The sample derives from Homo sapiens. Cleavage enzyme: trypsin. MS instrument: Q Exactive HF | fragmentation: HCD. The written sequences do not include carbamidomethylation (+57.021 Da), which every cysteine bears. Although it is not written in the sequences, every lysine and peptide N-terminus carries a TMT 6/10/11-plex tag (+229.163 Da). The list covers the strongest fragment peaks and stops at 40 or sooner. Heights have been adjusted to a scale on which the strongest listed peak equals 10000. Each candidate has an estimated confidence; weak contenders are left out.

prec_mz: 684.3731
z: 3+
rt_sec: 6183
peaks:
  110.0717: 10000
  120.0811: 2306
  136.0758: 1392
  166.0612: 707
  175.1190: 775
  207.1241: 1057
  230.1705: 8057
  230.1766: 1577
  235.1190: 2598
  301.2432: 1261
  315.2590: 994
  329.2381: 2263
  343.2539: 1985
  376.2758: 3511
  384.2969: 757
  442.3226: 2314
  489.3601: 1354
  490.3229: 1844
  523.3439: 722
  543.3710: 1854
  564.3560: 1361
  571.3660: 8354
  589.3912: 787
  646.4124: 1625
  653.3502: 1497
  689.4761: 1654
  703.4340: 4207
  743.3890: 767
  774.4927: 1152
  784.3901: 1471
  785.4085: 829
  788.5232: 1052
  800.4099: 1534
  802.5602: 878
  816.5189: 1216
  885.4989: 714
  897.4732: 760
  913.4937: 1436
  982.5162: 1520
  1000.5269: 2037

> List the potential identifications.
FFEMIENHPLSTK (prob. 0.99)

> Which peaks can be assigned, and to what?
immonium H 110.0717; tag ion 230.1705; y1 376.2758; immonium F 120.0811; b3 653.3502; b4 784.3901; y3 564.3560; y5 774.4927; b5 897.4732

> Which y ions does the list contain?
y1, y3 and y5.